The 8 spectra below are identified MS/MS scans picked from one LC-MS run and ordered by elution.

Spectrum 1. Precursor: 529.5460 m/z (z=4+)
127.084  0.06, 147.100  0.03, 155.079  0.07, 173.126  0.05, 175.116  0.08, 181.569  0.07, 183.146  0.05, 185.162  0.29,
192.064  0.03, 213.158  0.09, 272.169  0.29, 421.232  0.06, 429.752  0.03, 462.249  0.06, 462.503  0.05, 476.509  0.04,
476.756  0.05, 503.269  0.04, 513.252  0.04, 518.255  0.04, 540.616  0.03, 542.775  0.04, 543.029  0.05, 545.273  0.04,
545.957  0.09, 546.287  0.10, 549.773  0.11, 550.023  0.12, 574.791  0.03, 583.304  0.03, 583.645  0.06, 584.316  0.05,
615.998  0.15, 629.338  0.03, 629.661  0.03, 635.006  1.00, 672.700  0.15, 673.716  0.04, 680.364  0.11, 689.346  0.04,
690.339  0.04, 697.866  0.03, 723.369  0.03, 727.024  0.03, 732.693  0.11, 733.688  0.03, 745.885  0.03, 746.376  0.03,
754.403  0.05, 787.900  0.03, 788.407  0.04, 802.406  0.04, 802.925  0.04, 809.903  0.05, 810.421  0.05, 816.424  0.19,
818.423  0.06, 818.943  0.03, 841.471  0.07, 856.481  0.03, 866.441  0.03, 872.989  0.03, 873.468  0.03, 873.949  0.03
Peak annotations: 175.12 = y1 +R; 272.17 = y2 +P; 583.30 = y9 2+; 697.87 = y11 2+ +QT; 754.40 = y12 2+ +L; 503.27 = y12 3+; 818.42 = y13 2+ +Q; 545.96 = y13 3+; 583.65 = y14 3+ +I; 616.00 = y15 3+ +P; 462.25 = y15 4+; 635.01 = y16 3+ +G; 476.51 = y16 4+; 672.70 = y17 3+ +L; 213.16 = b2 +VL; 574.79 = y9-NH3 2+; 689.35 = y11-NH3 2+; 745.89 = y12-NH3 2+; 809.90 = y13-NH3 2+; 866.44 = y14-NH3 2+; 185.16 = a2; 127.08 = int GP-CO; 155.08 = int GP; 462.50 = y15 4+ 13C; 476.76 = y16 4+ 13C; 546.29 = y13 3+ 13C
Peptide: VLGPIQLQTPPRREEEPR (99%)
Molecular formula: C92H155N29O28; Monoisotopic mass: 2114.1596 Da; Matched intensity: 61%; Backbone bonds with an ion: 10 of 17

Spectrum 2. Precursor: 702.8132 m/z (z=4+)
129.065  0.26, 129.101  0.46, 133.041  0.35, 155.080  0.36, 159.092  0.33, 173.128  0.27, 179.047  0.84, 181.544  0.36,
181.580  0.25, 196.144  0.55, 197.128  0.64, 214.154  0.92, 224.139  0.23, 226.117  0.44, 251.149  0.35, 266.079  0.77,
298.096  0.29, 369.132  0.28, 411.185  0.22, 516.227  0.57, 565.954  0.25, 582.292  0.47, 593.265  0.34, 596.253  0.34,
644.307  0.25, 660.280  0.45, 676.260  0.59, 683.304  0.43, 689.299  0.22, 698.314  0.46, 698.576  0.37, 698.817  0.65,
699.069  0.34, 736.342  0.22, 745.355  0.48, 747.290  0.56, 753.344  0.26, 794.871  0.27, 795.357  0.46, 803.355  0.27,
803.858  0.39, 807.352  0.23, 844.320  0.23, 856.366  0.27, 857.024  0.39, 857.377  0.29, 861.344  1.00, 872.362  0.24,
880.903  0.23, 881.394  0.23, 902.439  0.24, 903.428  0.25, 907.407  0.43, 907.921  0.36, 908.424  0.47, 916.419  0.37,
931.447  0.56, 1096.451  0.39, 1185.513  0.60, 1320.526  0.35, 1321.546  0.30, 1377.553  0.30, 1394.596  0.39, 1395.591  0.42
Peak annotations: 179.05 = y1 +C[Carbamidomethyl]; 266.08 = y2 +S; 516.23 = y4 +HL; 676.26 = y5 +C[Carbamidomethyl]; 747.29 = y6 +A; 861.34 = y7 +N; 1185.51 = y11; 593.27 = y11 2+; 736.34 = y14 2+ +GKT; 856.37 = y22 3+; 1394.60 = b11; 844.32 = y7-NH3; 698.82 = y13-H2O 2+; 1096.45 = y19-H2O 2+; 224.14 = b2-H2O; 582.29 = b5-NH3; 745.36 = b6-NH3; 931.45 = b7-NH3; 1320.53 = b10-NH3; 660.28 = b10-H2O 2+; 1377.55 = b11-NH3; 689.30 = b11-NH3 2+; 753.34 = b12-NH3 2+; 803.36 = b13-H2O 2+; 803.86 = b13-NH3 2+; 880.90 = b15-NH3 2+; 916.42 = b16-NH3 2+; 214.15 = a2; 698.31 = parent-H2O 4+; 129.07 = int GA; 155.08 = int PG; 226.12 = int PGA; 251.15 = int HL; 298.10 = int C[Carbamidomethyl]H; 369.13 = int AC[Carbamidomethyl]H; 133.04 = C(cam) immonium; 159.09 = W immonium; 1395.59 = b11 13C
Peptide: QINSRYWC[Carbamidomethyl]NDGKTPGAVNAC[Carbamidomethyl]HLSC[Carbamidomethyl] (90%)
Molecular formula: C116H178N38O38S3; Monoisotopic mass: 2807.2326 Da; Matched intensity: 65%; Backbone bonds with an ion: 10 of 23

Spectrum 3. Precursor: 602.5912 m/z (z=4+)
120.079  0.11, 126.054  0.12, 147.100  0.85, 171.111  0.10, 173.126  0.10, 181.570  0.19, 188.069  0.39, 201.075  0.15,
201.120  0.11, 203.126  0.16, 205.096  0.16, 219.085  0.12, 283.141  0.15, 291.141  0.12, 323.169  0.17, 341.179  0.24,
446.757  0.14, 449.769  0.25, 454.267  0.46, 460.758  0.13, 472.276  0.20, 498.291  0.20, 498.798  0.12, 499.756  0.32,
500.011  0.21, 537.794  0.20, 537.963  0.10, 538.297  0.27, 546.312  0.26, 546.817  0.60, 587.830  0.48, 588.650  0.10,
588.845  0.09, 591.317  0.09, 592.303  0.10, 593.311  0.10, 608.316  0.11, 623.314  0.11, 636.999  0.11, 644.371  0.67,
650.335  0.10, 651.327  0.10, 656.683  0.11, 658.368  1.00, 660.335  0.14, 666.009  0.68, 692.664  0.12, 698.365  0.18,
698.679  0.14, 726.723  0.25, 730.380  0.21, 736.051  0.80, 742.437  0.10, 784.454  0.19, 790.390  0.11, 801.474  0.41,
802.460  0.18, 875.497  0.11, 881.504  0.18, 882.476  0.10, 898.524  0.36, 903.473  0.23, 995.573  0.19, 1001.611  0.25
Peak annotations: 801.47 = y6; 898.52 = y7 +P; 449.77 = y7 2+; 995.57 = y8 +P; 498.29 = y8 2+; 546.82 = y9 2+ +P; 644.37 = b5; 460.76 = b7 2+ +YL; 537.79 = b9 2+ +PG; 658.37 = b11 2+ +QL; 784.45 = y6-NH3; 881.50 = y7-NH3; 538.30 = y9-NH3 2+; 790.39 = b6-NH3; 903.47 = b7-NH3; 593.31 = b10-NH3 2+; 283.14 = int PGQ; 120.08 = F immonium
Peptide: FSRRPYLPGQLPPPPLYRPR (90%)
Molecular formula: C114H175N33O25; Monoisotopic mass: 2406.3437 Da; Matched intensity: 36%; Backbone bonds with an ion: 7 of 19

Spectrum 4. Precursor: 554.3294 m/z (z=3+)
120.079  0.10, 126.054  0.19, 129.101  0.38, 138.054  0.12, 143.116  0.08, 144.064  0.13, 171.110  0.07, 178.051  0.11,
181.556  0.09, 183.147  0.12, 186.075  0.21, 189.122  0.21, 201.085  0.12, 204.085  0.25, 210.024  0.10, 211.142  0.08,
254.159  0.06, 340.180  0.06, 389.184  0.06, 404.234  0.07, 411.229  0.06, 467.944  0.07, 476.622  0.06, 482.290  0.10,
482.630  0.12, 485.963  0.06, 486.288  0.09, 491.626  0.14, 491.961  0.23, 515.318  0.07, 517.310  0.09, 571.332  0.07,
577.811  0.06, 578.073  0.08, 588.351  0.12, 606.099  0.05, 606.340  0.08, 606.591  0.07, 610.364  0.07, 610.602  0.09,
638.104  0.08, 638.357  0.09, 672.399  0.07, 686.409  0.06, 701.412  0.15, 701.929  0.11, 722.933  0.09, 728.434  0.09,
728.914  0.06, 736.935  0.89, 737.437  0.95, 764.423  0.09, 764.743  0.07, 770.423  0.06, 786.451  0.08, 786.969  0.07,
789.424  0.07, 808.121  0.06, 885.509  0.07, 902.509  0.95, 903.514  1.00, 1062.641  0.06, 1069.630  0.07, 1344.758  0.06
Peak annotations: 189.12 = y2 +VA; 404.23 = b3 +KFQ; 517.31 = b4 +L; 588.35 = b5 +A; 1062.64 = b9; 701.41 = b12 2+ +PLE; 736.94 = b13 2+ +A; 786.45 = b14 2+ +V; 171.11 = y2-H2O; 571.33 = b5-NH3; 120.08 = F immonium; 737.44 = b13 2+ 13C
Peptide: KFQLAKFKAPLEAVA (90%)
Molecular formula: C80H129N19O19; Monoisotopic mass: 1659.9712 Da; Matched intensity: 29%; Backbone bonds with an ion: 7 of 14

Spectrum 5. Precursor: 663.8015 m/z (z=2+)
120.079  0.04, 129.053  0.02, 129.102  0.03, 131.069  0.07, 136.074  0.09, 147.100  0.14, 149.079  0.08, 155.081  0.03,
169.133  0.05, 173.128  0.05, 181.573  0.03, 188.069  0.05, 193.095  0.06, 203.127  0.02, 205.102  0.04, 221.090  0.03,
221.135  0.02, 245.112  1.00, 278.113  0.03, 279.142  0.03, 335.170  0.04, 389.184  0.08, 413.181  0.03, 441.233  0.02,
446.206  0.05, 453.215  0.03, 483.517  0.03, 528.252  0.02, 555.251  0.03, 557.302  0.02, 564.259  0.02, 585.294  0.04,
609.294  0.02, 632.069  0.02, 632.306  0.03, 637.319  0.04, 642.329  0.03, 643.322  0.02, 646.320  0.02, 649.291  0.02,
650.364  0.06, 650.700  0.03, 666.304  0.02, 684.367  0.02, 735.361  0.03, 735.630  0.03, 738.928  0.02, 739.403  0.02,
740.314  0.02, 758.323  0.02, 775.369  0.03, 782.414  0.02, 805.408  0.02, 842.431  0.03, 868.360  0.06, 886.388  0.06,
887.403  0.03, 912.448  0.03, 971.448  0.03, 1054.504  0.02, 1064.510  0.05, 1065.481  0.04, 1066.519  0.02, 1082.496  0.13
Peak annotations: 245.11 = y2 +PE; 441.23 = y4 +PV; 221.09 = b2 +GY; 278.11 = b3 +G; 758.32 = b7; 886.39 = b8 +Q; 1082.50 = b10 +PV; 740.31 = b7-H2O; 868.36 = b8-H2O; 1065.48 = b10-NH3; 193.10 = a2; 1054.50 = a10; 155.08 = int GP; 389.18 = int PYQ; 446.21 = int GPYQ; 136.07 = Y immonium
Peptide: GYGYGPYQPVPE (90%)
Molecular formula: C63H83N13O19; Monoisotopic mass: 1325.5928 Da; Matched intensity: 52%; Backbone bonds with an ion: 5 of 11

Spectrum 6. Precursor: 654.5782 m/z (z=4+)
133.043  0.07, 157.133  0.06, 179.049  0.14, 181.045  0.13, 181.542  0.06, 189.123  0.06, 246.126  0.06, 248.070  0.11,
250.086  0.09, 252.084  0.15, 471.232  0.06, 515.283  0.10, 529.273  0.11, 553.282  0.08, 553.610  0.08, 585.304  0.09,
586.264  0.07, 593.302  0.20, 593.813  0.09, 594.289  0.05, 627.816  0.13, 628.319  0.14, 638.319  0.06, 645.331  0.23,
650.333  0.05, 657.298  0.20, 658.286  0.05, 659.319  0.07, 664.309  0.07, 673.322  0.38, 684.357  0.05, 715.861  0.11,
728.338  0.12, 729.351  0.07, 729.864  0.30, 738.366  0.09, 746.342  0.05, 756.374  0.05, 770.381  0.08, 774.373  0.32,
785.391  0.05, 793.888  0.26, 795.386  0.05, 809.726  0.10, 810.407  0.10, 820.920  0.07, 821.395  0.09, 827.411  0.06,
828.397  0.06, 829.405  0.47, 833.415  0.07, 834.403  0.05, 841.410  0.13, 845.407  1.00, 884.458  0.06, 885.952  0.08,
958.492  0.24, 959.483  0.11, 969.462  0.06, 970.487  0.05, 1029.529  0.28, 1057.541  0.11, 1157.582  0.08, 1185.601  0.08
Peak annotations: 189.12 = y2 +AV; 645.33 = y6; 774.37 = y7 +E; 845.41 = y8 +A; 958.49 = y9 +I; 1029.53 = y10 +A; 1157.58 = y11 +Q; 715.86 = y13 2+ +C[Carbamidomethyl]I; 248.07 = b2 +SC[Carbamidomethyl]; 1057.54 = b9; 529.27 = b9 2+; 1185.60 = b10 +Q; 593.30 = b10 2+; 673.32 = b11 2+ +C[Carbamidomethyl]; 729.86 = b12 2+ +I; 793.89 = b13 2+ +Q; 829.41 = b14 2+ +A; 553.28 = b14 3+; 885.95 = b15 2+ +I; 809.73 = b21 3+; 833.42 = b22 3+ +A; 756.37 = y7-H2O; 827.41 = y8-H2O; 828.40 = y8-NH3; 471.23 = b4-H2O; 628.32 = b5-NH3; 664.31 = b11-H2O 2+; 785.39 = b13-NH3 2+; 650.33 = parent-NH3 4+; 133.04 = C(cam) immonium
Peptide: SC[Carbamidomethyl]IKRDSPIQC[Carbamidomethyl]IQAIAENRADAV (99%)
Molecular formula: C107H183N35O37S2; Monoisotopic mass: 2614.2956 Da; Matched intensity: 65%; Backbone bonds with an ion: 12 of 22

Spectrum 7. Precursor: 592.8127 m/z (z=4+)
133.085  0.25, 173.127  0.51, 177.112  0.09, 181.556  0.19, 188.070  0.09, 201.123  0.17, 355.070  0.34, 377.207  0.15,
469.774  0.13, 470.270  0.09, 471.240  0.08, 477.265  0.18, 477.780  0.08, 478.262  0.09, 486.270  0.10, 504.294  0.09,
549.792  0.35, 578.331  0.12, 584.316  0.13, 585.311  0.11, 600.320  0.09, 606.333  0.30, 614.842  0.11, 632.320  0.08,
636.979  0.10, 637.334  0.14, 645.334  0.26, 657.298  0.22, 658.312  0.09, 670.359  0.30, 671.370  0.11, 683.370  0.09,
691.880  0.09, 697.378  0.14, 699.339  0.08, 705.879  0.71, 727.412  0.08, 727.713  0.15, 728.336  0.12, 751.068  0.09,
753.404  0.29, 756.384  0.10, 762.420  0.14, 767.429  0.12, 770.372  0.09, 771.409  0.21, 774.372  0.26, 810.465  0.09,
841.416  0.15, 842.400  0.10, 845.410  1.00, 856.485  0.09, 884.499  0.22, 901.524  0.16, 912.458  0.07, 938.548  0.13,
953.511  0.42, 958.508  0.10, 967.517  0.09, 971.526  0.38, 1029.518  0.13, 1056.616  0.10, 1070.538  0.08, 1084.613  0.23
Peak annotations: 645.33 = y6; 774.37 = y7 +E; 845.41 = y8 +A; 958.51 = y9 +I; 1029.52 = y10 +A; 938.55 = b8; 469.77 = b8 2+; 549.79 = b9 2+ +C[Carbamidomethyl]; 606.33 = b10 2+ +I; 670.36 = b11 2+ +Q; 705.88 = b12 2+ +A; 762.42 = b13 2+ +I; 751.07 = b20 3+; 471.24 = y9-NH3 2+; 697.38 = b12-NH3 2+; 753.40 = b13-H2O 2+
Peptide: IKRDSPIQC[Carbamidomethyl]IQAIAENRADAV (90%)
Molecular formula: C99H170N32O33S; Monoisotopic mass: 2367.2329 Da; Matched intensity: 39%; Backbone bonds with an ion: 9 of 20

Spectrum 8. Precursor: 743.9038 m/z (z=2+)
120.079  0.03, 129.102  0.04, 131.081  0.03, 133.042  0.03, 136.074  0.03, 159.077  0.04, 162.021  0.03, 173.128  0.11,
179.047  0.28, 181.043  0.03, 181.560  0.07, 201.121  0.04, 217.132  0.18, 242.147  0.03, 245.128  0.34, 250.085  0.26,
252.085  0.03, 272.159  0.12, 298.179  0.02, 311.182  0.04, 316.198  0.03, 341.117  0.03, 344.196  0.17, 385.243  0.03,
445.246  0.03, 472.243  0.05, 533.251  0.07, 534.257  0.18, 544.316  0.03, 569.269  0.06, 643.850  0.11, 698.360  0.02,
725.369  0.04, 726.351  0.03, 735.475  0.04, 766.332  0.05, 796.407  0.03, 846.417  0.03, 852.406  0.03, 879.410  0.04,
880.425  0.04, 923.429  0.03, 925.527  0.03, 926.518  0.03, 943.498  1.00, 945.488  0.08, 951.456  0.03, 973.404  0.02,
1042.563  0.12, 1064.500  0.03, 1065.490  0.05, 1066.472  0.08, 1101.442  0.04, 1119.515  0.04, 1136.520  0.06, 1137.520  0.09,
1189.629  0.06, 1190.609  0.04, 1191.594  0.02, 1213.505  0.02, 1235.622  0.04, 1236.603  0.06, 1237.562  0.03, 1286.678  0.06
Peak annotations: 534.26 = y5; 943.50 = y9; 1042.56 = y10 +V; 1189.63 = y11 +F; 1286.68 = y12 +P; 643.85 = y12 2+; 201.12 = b2 +SL; 298.18 = b3 +P; 445.25 = b4 +F; 544.32 = b5 +V; 173.13 = a2; 311.18 = int PGR; 344.20 = int PFV; 120.08 = F immonium
Peptide: SLPFVPGRVPPSSF (90%)
Molecular formula: C71H107N17O18; Monoisotopic mass: 1485.7980 Da; Matched intensity: 41%; Backbone bonds with an ion: 5 of 13

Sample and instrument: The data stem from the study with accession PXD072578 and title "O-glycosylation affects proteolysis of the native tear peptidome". Material from Homo sapiens was analysed. Conditions of this sample: material: tear fluid; extract: endogenous peptides (10 kDa filtrate). Prep note: protease digestion skipped. Acquisition: HCD on Orbitrap Eclipse.